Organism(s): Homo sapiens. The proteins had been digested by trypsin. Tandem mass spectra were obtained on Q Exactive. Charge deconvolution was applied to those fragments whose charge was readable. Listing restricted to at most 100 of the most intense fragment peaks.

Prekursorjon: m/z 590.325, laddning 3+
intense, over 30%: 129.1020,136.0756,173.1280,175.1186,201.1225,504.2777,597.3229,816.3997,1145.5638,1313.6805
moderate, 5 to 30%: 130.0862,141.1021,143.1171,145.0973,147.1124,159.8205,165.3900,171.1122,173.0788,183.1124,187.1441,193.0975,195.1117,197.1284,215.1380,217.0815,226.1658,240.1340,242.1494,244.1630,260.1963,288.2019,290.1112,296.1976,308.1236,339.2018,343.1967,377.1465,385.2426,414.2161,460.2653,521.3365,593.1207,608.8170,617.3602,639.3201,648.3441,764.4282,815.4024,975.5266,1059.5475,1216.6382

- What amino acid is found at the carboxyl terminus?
  Arginine, symbol R.

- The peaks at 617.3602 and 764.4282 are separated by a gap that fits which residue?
  Difference 147.0680, in line with phenylalanine (F) (residue mass 147.0684).

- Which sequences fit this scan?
  LTVAAPPSGGPGFLSIER (99%)

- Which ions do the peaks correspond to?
  175.12 → y1
187.14 → a2
197.13 → b2-H2O
215.14 → b2
240.13 → int. AAP
242.15 → int. VAA
296.20 → b3-H2O
339.20 → int. VAAP
343.20 → int. TVAA
385.24 → b4
504.28 → y4
608.82 → y12 2+
617.36 → y5
648.34 → y13-H2O 2+
764.43 → y6
975.53 → y9
1216.64 → y12
1313.68 → y13

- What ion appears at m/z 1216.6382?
  It is y12 at m/z 1216.6382: the last 12 residues (PSGGPGFLSIER), charge 1+.

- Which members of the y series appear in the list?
  y1, y4, y5, y6, y9, y12 and y13.

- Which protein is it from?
  Complement C4-A (C4A, P0C0L4), residues 460 to 477 (not unique: other genes encoding it, 1).